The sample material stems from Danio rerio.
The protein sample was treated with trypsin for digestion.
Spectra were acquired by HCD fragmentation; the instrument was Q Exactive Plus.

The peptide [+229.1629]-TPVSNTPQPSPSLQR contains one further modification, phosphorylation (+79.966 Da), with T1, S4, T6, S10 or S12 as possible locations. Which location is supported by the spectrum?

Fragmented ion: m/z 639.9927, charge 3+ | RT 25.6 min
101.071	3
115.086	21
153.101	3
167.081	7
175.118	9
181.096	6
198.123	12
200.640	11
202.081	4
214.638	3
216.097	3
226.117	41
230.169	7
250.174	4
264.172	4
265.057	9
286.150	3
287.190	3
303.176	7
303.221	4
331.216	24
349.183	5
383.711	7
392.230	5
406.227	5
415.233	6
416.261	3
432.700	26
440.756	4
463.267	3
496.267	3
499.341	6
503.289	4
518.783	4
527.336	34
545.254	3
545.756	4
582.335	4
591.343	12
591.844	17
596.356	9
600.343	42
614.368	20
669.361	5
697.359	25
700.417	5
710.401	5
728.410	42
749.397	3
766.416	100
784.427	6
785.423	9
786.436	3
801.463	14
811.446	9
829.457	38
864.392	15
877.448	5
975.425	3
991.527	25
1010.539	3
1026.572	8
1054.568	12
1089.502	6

site: S10 | peptide: [+229.1629]-TPVSNTPQPS[+79.9663]PSLQR. It is S10, and not S12, that fits y4+ at 503.289 and y5+ at 600.343. The modification must be on S10, not on T6, to fit y7++ at 432.700, b6+ at 829.457 and y7+ at 864.392. The ions y7++ at 432.700, b5+ at 728.410 and b6+ at 829.457 fit S10 and not S4.

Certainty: 99%
Fragment matches:
y1+ +R	175.118
y2+ +Q	303.176
y3+ +L	416.261
y4+ +S	503.289
y5+ +P	600.343
y7+ +PS[+79.9663]	864.392
y7++	432.700
y9+ +PQ	1089.502
y9++	545.254
b1+ +[+229.1629]-T	331.216
b3+ +PV	527.336
b4+ +S	614.368
b5+ +N	728.410
b6+ +T	829.457
b8+ +PQ	1054.568
y2-NH3+	286.150
y5-H2O+	582.335
y6-H3PO4+	669.361
y7-H3PO4+	766.416
y7-H3PO4++	383.711
y8-NH3+	975.425
y9-H3PO4+	991.527
y9-H3PO4++	496.267
b4-H2O+	596.356
b5-H2O+	710.401
b6-H2O+	811.446
a1+	303.221
a3+	499.341
a5+	700.417
a6+	801.463
a8+	1026.572
internal-PQ-CO	198.123
internal-SN	202.081
internal-NT	216.097
internal-PQ	226.117
internal-PS[+79.9663]	265.057
Imm-Q	101.071
tag ion	230.169
y9++ 13C	545.756